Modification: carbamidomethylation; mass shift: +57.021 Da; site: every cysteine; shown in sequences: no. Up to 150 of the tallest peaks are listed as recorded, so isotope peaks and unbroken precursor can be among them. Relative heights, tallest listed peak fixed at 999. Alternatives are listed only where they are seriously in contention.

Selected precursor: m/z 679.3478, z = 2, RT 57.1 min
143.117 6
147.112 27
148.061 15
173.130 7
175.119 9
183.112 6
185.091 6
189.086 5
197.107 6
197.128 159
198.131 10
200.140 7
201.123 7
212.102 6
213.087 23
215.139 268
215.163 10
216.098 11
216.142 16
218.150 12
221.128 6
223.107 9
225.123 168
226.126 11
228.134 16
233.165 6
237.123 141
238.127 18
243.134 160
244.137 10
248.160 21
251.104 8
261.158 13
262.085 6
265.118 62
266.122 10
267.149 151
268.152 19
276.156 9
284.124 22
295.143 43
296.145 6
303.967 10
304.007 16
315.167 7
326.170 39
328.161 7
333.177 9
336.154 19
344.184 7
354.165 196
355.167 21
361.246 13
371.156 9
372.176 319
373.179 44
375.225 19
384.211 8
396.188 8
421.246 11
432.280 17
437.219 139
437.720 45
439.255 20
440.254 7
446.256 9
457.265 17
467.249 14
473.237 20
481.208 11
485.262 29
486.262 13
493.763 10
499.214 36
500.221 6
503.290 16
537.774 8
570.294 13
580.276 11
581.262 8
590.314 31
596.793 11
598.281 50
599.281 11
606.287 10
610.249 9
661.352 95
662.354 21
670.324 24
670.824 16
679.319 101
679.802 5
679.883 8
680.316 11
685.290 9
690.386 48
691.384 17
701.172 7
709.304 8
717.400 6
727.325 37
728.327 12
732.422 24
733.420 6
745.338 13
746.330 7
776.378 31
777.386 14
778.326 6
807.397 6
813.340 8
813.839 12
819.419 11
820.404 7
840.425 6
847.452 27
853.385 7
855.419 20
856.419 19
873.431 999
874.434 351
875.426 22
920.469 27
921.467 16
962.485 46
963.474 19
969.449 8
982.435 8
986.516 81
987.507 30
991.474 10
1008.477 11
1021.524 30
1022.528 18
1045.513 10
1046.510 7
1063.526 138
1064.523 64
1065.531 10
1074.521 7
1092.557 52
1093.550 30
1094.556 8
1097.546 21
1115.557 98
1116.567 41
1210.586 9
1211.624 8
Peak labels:
y1 +K	147.11
y2 +E	276.16
y3 +V	375.23
y5 +SQ	590.31
y6 +A	661.35
y7 +D	776.38
y8 +P	873.43
y8++	437.22
y9 +I	986.52
y9++	493.76
y10 +E	1115.56
b2 +EI	243.13
b3 +E	372.18
b4 +I	485.26
y10-H2O	1097.55
y11-NH3	1211.62
b2-H2O	225.12
b3-H2O	354.17
b4-H2O	467.25
a2	215.14
a3	344.18
a4	457.27
internal PD-CO	185.09
internal QV-CO	200.14
internal PD	213.09
internal SQ	216.10
internal QV	228.13
internal PDA	284.12
internal SQV	315.17
internal IPD	326.17
internal PDAS	371.16
internal PDASQ	499.21
internal PDASQV	598.28
a2 isotope	216.14
b2-H2O isotope	226.13
b2 isotope	244.14
b3-H2O isotope	355.17
b3 isotope	373.18
y8++ isotope	437.72
b4 isotope	486.26
internal PDASQ isotope	500.22
internal PDASQV isotope	599.28
y6 isotope	662.35
y7 isotope	777.39
y8 isotope	874.43
y10 isotope	1116.57
Top hit: EIEIPDASQVEK
Est. probability: 99%
Mods: none | Formula: C58H96N14O23 | Theoretical neutral mass: 1356.6773 Da | Mass error: +2.8 ppm | Share of listed intensity explained: 63% | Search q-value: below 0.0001 | Protein: Interferon-induced GTP-binding protein Mx1 (MX1, P79135) | Precursor neutral mass: 1356.681 Da
Probable second peptide in the scan: TYATTEPFIDAK, charge 2, m/z 678.84; its peaks: y2 218.15, b2 265.12, y3 333.18, b3 336.15, y6 690.39, y7 819.42, y8 920.47, y9 1021.52, y10 1092.56

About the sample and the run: The origin of the sample is Bos taurus. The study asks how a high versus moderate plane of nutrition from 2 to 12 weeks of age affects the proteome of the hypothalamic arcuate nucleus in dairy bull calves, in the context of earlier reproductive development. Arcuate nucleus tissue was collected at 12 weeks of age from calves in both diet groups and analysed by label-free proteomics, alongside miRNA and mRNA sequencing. The sample: material: hypothalamic arcuate nucleus. Protease for the digest: trypsin. Fragmentation by HCD; spectra measured on Q Exactive HF.